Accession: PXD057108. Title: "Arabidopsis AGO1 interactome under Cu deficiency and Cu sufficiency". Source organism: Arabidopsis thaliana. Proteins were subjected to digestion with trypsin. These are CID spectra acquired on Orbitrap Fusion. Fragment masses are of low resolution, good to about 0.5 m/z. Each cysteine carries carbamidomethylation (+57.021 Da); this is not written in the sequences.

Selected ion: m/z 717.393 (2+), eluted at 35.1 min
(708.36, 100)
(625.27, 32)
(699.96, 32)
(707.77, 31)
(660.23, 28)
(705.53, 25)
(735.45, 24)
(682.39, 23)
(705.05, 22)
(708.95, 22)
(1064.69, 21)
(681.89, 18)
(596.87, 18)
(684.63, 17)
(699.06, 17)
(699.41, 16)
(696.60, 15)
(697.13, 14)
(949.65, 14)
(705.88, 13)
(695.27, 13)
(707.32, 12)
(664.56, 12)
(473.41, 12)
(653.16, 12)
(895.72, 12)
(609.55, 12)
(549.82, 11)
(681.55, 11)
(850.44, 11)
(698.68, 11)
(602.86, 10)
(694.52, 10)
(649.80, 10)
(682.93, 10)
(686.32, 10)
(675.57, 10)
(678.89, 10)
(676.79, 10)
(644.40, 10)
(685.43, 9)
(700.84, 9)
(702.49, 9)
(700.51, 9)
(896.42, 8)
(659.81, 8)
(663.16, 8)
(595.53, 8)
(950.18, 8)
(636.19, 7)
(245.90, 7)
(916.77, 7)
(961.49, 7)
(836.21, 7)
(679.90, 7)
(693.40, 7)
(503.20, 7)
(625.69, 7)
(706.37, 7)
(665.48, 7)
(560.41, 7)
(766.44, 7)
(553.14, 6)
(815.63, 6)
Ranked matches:
  ALGKDVDFDKVAR: 99%
Calculated mass: 1432.7674 Da | Share of listed intensity explained: 30% | Bonds covered: 8 of 12 | Residues whose order the peaks leave open: F8-D9, K10-R13
What each peak is: y4 (473.41), y6 +FD (735.45), y7 +D (850.44), y8 +V (949.65), y9 +D (1064.69), y10++ +K (596.87), y11++ +G (625.27), y12++ +L (681.89), b7 (699.41), b9 +FD (961.49), parent-H2O++ (708.36)